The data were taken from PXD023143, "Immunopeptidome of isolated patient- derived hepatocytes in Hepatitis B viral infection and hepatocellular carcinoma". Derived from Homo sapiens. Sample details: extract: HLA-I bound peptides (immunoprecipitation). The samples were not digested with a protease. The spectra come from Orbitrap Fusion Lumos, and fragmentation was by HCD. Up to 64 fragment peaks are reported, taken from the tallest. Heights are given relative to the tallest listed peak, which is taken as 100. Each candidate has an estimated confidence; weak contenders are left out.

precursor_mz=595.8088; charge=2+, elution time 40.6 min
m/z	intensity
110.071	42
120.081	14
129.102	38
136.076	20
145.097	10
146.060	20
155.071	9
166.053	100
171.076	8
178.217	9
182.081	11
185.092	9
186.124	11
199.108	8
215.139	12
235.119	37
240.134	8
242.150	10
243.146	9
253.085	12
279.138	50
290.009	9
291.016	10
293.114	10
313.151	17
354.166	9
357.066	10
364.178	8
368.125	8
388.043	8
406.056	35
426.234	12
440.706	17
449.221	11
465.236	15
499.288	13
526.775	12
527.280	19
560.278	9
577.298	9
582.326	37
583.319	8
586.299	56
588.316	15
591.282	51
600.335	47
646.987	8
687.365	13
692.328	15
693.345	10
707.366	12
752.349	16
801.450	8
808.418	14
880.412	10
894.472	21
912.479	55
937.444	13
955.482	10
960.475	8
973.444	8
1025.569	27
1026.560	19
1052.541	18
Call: KEQLTPSQIM(+15.99)
Estimated probability: 0.90
PTMs: oxidation on M10
Elemental formula: C50H87N13O18S
Calculated monoisotopic mass: 1189.6013 Da
Bonds covered: 4 of 9
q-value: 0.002
From protein: Transcription factor A, mitochondrial (TFAM, Q00059)
Protein positions: 118-127
Species: Homo sapiens
Order taken from the database: K1-L4, P6-Q8
Peak labels: 166.05 (y1) | 215.14 (y2-CH4SO) | 240.13 (b2-H2O) | 279.14 (y2) | 313.15 (PSQ internal) | 426.23 (PSQI internal) | 499.29 (b4) | 527.28 (y5-CH4SO) | 582.33 (b5-H2O) | 591.28 (y5) | 600.34 (b5) | 692.33 (y6) | 894.47 (b8-H2O) | 912.48 (b8) | 1025.57 (b9)